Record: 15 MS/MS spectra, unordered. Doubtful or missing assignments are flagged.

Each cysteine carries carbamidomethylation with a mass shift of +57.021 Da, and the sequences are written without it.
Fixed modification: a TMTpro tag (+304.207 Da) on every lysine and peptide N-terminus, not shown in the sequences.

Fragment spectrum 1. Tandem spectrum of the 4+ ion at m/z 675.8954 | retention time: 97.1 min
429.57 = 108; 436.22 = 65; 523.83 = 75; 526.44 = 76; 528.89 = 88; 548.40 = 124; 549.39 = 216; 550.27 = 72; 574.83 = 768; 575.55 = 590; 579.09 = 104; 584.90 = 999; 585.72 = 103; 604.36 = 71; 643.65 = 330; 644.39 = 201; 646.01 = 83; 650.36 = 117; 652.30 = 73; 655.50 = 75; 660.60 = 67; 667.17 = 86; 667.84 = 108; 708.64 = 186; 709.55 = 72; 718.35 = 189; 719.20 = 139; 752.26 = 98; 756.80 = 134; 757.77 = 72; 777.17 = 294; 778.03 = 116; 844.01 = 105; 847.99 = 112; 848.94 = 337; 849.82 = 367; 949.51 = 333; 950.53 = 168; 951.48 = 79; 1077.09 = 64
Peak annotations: 548.40 -> y2, 526.44 -> y4++, 574.83 -> y5++, 643.65 -> y6++, 756.80 -> y8++, 528.89 -> y9+++, 584.90 -> y11+++, 436.22 -> b1, 549.39 -> b2, 949.51 -> b6, 523.83 -> b7++, 708.64 -> b11++, 777.17 -> b12++, 950.53 -> b6 isotope
Potential peptides:
- MIPTSDPAANLHPAKPK (confidence 0.99)

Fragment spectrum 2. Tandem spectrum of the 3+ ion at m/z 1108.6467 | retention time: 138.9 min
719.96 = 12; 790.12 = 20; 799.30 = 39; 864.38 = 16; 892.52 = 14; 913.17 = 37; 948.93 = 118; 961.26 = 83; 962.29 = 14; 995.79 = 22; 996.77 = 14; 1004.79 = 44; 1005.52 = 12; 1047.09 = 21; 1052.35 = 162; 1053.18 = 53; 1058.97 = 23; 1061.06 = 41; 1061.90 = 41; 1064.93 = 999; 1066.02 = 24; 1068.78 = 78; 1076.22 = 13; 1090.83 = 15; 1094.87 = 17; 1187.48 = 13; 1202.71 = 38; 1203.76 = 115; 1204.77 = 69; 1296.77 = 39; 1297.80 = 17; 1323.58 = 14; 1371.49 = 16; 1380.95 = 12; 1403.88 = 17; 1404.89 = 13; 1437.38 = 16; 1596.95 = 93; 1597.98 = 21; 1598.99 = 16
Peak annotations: 1203.76 -> y8, 1596.95 -> b10, 799.30 -> b10++, 961.26 -> b13++, 1004.79 -> b14++, 1061.06 -> b15++, 995.79 -> b14-H2O++, 1052.35 -> b15-H2O++, 1204.77 -> y8 isotope, 1597.98 -> b10 isotope
Potential peptides:
- VKTPSFGISAPQVSIPDVN[+0.9840]VNLK (confidence 0.45)
- VKTPSFGISAPQVSIPDVNVN[+0.9840]LK (confidence 0.40)
- none of these (confidence 0.15)

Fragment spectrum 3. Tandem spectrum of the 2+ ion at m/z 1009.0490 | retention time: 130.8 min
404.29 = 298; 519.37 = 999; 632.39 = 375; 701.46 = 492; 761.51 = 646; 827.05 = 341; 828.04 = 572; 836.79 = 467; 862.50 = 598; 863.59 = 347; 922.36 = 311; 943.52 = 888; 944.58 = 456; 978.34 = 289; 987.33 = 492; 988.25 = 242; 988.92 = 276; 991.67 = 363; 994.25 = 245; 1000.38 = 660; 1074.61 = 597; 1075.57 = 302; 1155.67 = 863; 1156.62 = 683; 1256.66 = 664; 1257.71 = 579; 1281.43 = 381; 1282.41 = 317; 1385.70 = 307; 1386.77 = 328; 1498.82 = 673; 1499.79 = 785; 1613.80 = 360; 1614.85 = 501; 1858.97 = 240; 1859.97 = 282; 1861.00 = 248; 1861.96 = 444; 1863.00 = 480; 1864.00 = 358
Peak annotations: 701.46 -> y7, 943.52 -> y9, 1155.67 -> y11, 1256.66 -> y12, 1385.70 -> y13, 1498.82 -> y14, 1613.80 -> y15, 404.29 -> b1, 519.37 -> b2, 632.39 -> b3, 761.51 -> b4, 862.50 -> b5, 1074.61 -> b7, 1000.38 -> parent-H2O++, 863.59 -> b5 isotope, 944.58 -> y9 isotope, 1075.57 -> b7 isotope, 1156.62 -> y11 isotope, 1257.71 -> y12 isotope, 1386.77 -> y13 isotope, 1499.79 -> y14 isotope
Potential peptides:
- VDIETPN[+0.9840]LEGTLTGPR (confidence 0.90)

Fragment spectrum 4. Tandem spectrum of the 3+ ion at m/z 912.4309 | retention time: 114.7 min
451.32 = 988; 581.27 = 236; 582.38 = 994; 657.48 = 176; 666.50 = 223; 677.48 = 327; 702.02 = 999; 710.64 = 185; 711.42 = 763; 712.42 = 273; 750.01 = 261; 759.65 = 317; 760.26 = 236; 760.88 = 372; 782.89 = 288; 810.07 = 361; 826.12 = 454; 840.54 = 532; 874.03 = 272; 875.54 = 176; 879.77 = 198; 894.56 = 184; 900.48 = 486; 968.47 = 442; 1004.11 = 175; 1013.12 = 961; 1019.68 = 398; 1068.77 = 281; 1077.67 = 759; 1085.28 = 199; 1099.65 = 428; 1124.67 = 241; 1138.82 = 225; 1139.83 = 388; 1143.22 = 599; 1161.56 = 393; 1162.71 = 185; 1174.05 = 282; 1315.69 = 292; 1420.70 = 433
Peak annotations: 451.32 -> y1, 582.38 -> y2, 711.42 -> y3, 840.54 -> y4, 968.47 -> y5, 1099.65 -> y6, 1315.69 -> y8, 677.48 -> b4, 1161.56 -> b8, 581.27 -> b8++, 1420.70 -> b11, 1013.12 -> b16++, 1077.67 -> b17++, 1143.22 -> b18++, 666.50 -> b10-H2O++, 702.02 -> b11-H2O++, 810.07 -> b13-H2O++, 875.54 -> b14-H2O++, 1004.11 -> b16-H2O++, 1068.77 -> b17-H2O++, 879.77 -> parent-H3PO4+++, 712.42 -> y3 isotope, 1162.71 -> b8 isotope
Potential peptides:
- SATLSS[+79.9663]TESTASEMQEEMK (confidence 0.40)
- SATLS[+79.9663]STESTASEMQEEMK (confidence 0.35)
- SATLSST[+79.9663]ESTASEMQEEMK (confidence 0.05)
- none of these (confidence 0.20)

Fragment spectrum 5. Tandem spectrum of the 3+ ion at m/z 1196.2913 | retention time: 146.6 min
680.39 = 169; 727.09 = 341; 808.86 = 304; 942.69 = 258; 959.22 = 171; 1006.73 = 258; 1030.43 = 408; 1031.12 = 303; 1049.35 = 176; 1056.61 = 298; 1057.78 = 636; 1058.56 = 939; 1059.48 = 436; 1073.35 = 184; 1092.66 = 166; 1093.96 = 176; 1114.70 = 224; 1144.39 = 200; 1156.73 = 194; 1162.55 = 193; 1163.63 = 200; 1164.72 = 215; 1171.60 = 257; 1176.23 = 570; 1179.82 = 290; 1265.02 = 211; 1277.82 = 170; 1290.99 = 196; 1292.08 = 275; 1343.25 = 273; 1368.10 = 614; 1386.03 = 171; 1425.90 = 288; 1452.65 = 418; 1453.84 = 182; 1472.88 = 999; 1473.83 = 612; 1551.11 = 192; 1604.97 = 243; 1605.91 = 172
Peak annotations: 1058.56 -> y10, 1171.60 -> y11, 1452.65 -> y14, 727.09 -> y14++, 808.86 -> y15++, 1057.78 -> y20++, 1472.88 -> b11, 1265.02 -> b21++, 1386.03 -> b24++, 1114.70 -> y21++ or b8-NH3, 1059.48 -> y10 isotope, 1453.84 -> y14 isotope, 1473.83 -> b11 isotope
Potential peptides:
- GQLCGVVLDLIPSN[+0.9840]LSYPSPIPGSQLPSGCR (confidence 0.35)
- none of these (confidence 0.65)

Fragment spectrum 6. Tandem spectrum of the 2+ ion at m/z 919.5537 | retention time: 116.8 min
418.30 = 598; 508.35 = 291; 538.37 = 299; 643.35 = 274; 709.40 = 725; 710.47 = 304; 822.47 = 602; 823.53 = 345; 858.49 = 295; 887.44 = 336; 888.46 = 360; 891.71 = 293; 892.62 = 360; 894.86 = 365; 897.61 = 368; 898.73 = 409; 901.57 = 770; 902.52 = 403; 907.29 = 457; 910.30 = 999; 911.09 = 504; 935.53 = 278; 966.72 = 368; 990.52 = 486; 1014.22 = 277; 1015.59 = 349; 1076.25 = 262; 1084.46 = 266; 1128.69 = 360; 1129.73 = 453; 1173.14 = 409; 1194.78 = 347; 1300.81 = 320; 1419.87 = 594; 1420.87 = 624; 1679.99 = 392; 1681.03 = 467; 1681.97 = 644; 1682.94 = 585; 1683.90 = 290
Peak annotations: 538.37 -> y2, 709.40 -> y4, 822.47 -> y5, 935.53 -> y6, 1194.78 -> y9, 1419.87 -> y12, 418.30 -> b1, 643.35 -> b4, 1015.59 -> b8, 1128.69 -> b9, 910.30 -> parent-H2O++, 710.47 -> y4 isotope, 823.53 -> y5 isotope, 1420.87 -> y12 isotope
Potential peptides:
- LGPAGTTILGNSK at M+1 (confidence 0.99)

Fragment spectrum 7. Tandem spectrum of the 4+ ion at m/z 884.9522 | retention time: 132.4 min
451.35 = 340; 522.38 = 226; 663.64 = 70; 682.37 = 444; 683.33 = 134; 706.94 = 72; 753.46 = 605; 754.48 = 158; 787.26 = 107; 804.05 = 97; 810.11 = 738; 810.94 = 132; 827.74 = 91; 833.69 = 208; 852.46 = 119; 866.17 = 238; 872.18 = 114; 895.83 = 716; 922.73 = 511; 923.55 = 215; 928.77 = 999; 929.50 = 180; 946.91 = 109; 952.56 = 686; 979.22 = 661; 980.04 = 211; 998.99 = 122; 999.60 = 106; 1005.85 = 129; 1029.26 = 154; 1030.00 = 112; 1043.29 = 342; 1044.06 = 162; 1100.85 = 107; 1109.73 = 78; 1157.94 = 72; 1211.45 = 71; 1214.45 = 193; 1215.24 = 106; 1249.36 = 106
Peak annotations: 451.35 -> y1, 522.38 -> y2, 682.37 -> y3, 753.46 -> y4, 852.46 -> y5, 923.55 -> y6, 1109.73 -> y8, 922.73 -> b15++, 979.22 -> b16++, 1043.29 -> b17++, 1157.94 -> b19++, 1214.45 -> b20++, 683.33 -> y3 isotope, 754.48 -> y4 isotope
Potential peptides:
- TPGAVN[+0.9840]ACHLSCSALLQDNIADAVACAK (confidence 0.30)
- TPGAVNACHLSCSALLQDNIADAVACAK at M+1 (confidence 0.30)
- TPGAVNACHLSCSALLQDN[+0.9840]IADAVACAK (confidence 0.20)
- TPGAVNACHLSCSALLQ[+0.9840]DNIADAVACAK (confidence 0.15)

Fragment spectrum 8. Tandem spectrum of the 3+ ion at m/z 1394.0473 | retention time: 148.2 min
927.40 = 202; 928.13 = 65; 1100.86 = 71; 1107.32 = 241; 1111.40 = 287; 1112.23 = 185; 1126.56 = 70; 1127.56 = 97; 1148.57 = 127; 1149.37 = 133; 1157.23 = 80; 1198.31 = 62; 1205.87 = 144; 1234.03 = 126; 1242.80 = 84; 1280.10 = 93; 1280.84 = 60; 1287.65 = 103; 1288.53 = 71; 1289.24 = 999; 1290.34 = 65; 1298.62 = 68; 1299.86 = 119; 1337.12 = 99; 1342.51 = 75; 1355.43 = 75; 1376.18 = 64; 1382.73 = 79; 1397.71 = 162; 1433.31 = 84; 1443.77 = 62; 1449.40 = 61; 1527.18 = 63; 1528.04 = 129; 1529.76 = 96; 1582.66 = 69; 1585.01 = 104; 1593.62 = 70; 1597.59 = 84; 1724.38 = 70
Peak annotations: 1126.56 -> y9, 1298.62 -> y11, 1582.66 -> y14, 1242.80 -> b17++, 1527.18 -> b23++, 1198.31 -> b16-H2O++
Potential peptides:
- ALEDFEATDLKVEELTALGNLGDMPVDFCTTR at M+1 (confidence 0.35)
- none of these (confidence 0.65)

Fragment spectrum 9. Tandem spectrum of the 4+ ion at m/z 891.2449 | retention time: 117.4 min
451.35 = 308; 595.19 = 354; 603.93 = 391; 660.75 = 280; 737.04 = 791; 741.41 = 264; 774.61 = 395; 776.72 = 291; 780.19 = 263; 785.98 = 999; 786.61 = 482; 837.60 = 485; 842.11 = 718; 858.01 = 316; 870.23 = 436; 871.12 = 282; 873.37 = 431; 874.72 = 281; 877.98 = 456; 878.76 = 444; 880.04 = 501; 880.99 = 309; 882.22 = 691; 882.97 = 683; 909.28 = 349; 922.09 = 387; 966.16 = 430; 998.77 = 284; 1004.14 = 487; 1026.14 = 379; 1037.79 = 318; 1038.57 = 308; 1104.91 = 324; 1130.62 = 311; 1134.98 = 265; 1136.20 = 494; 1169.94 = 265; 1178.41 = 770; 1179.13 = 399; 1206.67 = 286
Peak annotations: 451.35 -> y1, 837.60 -> y5, 1206.67 -> y9, 870.23 -> b10++, 1179.13 -> b15++, 909.28 -> b19+++, 1169.94 -> b15-H2O++, 660.75 -> b12+++ or b3, 780.19 -> y4 or b15-H2O+++
Potential peptides:
- LQ[+0.9840]IPKPLSDHLQNDFPANSGNNTK (confidence 0.45)
- LQIPKPLSDHLQNDFPANSGNNTK at M+1 (confidence 0.25)
- LQIPKPLSDHLQN[+0.9840]DFPANSGNNTK (confidence 0.10)
- none of these (confidence 0.20)

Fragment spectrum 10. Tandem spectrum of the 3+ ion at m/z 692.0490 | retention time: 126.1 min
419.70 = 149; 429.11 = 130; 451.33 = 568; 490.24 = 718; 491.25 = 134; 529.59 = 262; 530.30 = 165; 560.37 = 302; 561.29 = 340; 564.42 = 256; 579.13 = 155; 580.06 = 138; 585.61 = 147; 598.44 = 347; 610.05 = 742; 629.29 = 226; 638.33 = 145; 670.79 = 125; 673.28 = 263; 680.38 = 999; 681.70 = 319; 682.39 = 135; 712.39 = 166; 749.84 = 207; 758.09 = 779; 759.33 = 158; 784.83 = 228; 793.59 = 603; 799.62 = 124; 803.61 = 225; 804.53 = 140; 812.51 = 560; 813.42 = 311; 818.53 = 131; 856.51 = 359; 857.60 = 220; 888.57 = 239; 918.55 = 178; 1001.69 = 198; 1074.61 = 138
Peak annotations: 451.33 -> y1, 598.44 -> y2, 712.39 -> y3, 799.62 -> y4, 856.51 -> y5, 564.42 -> y8++, 749.84 -> y11++, 793.59 -> y12++, 818.53 -> b5, 560.37 -> b8++, 610.05 -> b9++, 638.33 -> b10++, 681.70 -> b11++, 812.51 -> b13++, 803.61 -> b13-H2O++, 629.29 -> y9++ or b10-H2O++, 857.60 -> y5 isotope
Potential peptides:
- ALSLEEN[+0.9840]GVGSNFK (confidence 0.95)

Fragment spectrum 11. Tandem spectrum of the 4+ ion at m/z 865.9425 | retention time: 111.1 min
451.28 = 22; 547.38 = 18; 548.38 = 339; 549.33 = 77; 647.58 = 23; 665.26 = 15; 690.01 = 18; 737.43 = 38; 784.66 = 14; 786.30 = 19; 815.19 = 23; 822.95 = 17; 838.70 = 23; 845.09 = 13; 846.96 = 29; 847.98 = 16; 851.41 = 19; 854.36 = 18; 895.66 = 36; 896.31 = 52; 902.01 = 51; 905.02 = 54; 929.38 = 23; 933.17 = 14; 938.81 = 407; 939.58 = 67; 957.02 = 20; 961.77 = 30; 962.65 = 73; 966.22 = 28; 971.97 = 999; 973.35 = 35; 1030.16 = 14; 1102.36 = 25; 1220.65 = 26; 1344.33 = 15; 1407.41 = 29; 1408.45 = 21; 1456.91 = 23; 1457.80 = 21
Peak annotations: 451.28 -> y1, 548.38 -> y2, 647.58 -> y3, 961.77 -> y22+++, 905.02 -> b13++, 1407.41 -> b21++, 938.81 -> b21+++, 1456.91 -> b22++, 838.70 -> b12-H2O++, 549.33 -> y2 isotope
Potential peptides:
- CLRGEEETVTTLDYSHCSLEQVPK at M+1 (confidence 0.80)
- CLRGEEETVTTLDYSHCSLEQ[+0.9840]VPK (confidence 0.10)

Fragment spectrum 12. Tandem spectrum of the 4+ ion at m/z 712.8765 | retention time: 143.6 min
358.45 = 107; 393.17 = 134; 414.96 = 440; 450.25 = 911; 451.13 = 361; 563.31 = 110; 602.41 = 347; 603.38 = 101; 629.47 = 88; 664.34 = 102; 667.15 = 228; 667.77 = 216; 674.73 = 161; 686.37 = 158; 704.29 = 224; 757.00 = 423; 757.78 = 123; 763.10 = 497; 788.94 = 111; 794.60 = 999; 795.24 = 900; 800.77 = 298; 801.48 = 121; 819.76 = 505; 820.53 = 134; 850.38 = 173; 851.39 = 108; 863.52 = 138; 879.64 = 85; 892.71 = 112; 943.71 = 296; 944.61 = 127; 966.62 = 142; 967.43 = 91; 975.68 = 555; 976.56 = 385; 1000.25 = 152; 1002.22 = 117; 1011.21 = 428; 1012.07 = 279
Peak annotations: 393.17 -> y3, 450.25 -> y4, 563.31 -> y5, 664.34 -> y6, 850.38 -> y8, 975.68 -> y18++, 1011.21 -> y19++, 602.41 -> b3, 879.64 -> b14++, 943.71 -> b15++, 1000.25 -> b16++, 451.13 -> y4 isotope, 603.38 -> b3 isotope, 851.39 -> y8 isotope
Potential peptides:
- LIALLAN[+0.9840]GEFHSGEQLGETLGMSR (confidence 0.80)
- none of these (confidence 0.20)

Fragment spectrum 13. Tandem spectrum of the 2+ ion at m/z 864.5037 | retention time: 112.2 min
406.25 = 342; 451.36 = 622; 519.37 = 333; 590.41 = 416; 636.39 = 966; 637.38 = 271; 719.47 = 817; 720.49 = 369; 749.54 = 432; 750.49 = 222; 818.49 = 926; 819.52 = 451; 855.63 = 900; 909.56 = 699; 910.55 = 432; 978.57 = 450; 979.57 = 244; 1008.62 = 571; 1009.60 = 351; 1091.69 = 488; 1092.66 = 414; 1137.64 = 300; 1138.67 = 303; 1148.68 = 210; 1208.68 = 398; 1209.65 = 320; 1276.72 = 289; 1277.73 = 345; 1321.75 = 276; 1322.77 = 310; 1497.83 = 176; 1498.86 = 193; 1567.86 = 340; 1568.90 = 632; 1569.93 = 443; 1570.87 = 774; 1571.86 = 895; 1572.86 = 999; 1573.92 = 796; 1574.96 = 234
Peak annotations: 451.36 -> y1, 636.39 -> y3, 749.54 -> y4, 909.56 -> y5, 1008.62 -> y6, 1137.64 -> y7, 1208.68 -> y8, 1321.75 -> y9, 406.25 -> b1, 519.37 -> b2, 590.41 -> b3, 719.47 -> b4, 818.49 -> b5, 978.57 -> b6, 1091.69 -> b7, 1148.68 -> b8, 1276.72 -> b9, 637.38 -> y3 isotope, 720.49 -> b4 isotope, 750.49 -> y4 isotope, 819.52 -> b5 isotope, 910.55 -> y5 isotope, 979.57 -> b6 isotope, 1009.60 -> y6 isotope, 1092.66 -> b7 isotope, 1209.65 -> y8 isotope
Potential peptides:
- TLAEVCLGQK at M+1 (confidence 0.95)

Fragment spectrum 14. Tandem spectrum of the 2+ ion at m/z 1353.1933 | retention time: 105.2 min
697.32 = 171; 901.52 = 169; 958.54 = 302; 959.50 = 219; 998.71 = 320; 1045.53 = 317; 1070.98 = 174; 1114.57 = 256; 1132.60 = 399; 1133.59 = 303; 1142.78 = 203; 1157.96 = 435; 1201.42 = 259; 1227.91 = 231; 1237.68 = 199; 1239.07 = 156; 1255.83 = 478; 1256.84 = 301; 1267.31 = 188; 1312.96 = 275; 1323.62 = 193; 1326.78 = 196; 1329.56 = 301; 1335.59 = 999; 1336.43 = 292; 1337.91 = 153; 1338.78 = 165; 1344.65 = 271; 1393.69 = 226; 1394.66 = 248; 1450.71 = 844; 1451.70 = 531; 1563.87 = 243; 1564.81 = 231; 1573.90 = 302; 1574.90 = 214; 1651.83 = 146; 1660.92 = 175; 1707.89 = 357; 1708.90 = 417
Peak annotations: 697.32 -> y7, 901.52 -> y9, 958.54 -> y10, 1045.53 -> y11, 1132.60 -> y12, 1393.69 -> y15, 1450.71 -> y16, 1563.87 -> y17, 1707.89 -> y19, 1157.96 -> y22++, 998.71 -> b4, 1142.78 -> b6, 1255.83 -> b7, 1312.96 -> b8, 1573.90 -> b11, 1660.92 -> b12, 1114.57 -> y12-H2O, 1237.68 -> b7-H2O, 1227.91 -> a7, 959.50 -> y10 isotope, 1133.59 -> y12 isotope, 1256.84 -> b7 isotope, 1394.66 -> y15 isotope, 1451.70 -> y16 isotope, 1564.81 -> y17 isotope, 1574.90 -> b11 isotope, 1708.90 -> y19 isotope
Potential peptides:
- SSSKGSLGGGFSSGGFSGGSFSR (confidence 0.99)

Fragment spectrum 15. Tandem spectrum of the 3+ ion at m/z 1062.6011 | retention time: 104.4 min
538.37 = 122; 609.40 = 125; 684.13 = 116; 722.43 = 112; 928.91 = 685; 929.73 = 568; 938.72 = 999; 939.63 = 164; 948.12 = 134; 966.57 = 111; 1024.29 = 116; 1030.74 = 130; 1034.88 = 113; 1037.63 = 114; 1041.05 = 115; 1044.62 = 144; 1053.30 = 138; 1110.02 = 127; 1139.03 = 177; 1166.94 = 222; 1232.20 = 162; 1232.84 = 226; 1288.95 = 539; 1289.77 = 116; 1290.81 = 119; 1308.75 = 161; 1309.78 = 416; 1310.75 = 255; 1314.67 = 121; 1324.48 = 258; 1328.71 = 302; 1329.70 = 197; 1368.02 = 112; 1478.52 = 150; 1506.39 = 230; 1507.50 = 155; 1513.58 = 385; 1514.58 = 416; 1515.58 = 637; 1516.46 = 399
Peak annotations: 538.37 -> y2, 609.40 -> y3, 722.43 -> y4, 966.57 -> y6, 1037.63 -> y7, 1309.78 -> y10, 928.91 -> y12++, 1328.71 -> b9, 938.72 -> b11++, 1024.29 -> b13++, 1110.02 -> b15++, 1166.94 -> b16++, 1232.20 -> b17++, 1288.95 -> b18++, 1324.48 -> b19++, 1368.02 -> b20++, 1329.70 -> b9 isotope
Potential peptides:
- RNPNVNLTDKDGNTALMIASK at M+1 (confidence 0.90)

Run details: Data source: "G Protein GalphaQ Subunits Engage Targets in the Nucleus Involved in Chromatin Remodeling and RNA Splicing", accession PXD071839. The sample was obtained from Homo sapiens. Experimental condition: strain: HEK293A; material: cells; extract: streptavidin pulldown of biotinylated proteins; multiplexed conditions: Galphaq(Q209L)-TurboID, Galphaq(wild type)-TurboID, TurboID-CaaX control. Digestion of the proteins employed trypsin. The instrument was Orbitrap Fusion, and the fragmentation method was CID. Fragments were measured at unit resolution, so match them within 0.5 m/z.